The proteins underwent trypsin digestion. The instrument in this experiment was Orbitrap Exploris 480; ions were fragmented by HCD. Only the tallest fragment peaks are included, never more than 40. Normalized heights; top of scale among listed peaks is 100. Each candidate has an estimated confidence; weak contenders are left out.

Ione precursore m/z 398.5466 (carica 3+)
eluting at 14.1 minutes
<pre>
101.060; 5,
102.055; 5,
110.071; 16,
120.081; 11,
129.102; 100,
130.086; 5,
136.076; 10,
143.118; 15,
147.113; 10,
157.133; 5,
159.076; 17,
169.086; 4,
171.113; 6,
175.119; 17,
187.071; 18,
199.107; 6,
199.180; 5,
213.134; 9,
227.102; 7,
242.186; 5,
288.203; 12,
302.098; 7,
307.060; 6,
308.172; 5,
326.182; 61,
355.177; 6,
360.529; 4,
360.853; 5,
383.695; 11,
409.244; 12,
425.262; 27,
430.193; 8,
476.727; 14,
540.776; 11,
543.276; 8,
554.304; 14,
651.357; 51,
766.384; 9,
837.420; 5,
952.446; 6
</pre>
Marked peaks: 326.182 (y5++) | 651.357 (y5) | 425.262 (y3) | 187.071 (DA internal) | 159.076 (DA-CO internal) | 175.119 (y1) | 110.071 (Imm-H) | 554.304 (y4) | 476.727 (y8++) | 288.203 (y2) | 540.776 (y9++) | 383.695 (y6++) | 766.384 (y6) | 213.134 (y3++) | 430.193 (KDAD internal) | 543.276 (b5) | 227.102 (PE internal) | 302.098 (DAD internal) | 199.107 (PE-CO internal) | 952.446 (y8) | 102.055 (Imm-E) | 360.853 (y9+++) | 837.420 (y7) | 242.186 (b2)
Potential peptides:
1) LKDADPEHLR (prob. 99%)
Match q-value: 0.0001
Neutral mass: 1192.618 Da
Residues the ladder does not order: none